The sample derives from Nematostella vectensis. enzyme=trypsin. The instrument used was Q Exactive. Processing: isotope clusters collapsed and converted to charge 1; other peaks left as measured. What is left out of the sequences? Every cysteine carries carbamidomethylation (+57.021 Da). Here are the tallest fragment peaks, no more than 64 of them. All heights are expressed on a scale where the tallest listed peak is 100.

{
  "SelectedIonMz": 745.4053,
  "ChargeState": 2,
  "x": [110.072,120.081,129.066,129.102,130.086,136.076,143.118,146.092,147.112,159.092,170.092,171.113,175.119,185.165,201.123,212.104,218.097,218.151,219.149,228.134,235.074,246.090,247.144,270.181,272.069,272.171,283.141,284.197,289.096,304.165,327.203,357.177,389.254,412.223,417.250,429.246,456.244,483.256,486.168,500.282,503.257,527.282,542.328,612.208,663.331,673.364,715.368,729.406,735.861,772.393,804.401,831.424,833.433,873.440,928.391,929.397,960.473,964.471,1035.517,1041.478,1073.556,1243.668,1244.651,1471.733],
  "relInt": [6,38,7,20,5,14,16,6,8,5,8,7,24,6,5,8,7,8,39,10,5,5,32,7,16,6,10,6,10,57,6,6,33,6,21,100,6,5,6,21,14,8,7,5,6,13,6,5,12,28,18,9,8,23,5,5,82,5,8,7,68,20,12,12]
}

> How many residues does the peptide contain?
The peptide is 14 residues long.

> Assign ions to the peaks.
{"F immonium": 120.081, "int GI-CO": 143.118, "int GI": 171.113, "y1": 175.119, "int IS": 201.123, "a2": 219.149, "b2": 247.144, "int VGI": 270.181, "int GII": 284.197, "b3": 304.165, "a4": 389.254, "b4": 417.250, "y4-NH3": 483.256, "y4": 500.282, "y6": 715.368, "y7": 772.393, "y8": 873.440, "y9": 960.473, "y10": 1073.556, "y12": 1243.668}

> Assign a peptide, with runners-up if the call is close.
FVGIISTGSQPLDR
Estimated confidence: 0.99
Also possible: none

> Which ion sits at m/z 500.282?
That peak, m/z 500.282, is y4: the last 4 residues (PLDR), charge 1+.

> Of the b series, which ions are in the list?
b2, b3 and b4.

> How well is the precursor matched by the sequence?
Compared with the calculated m/z (745.4041), the error amounts to +1.6 ppm.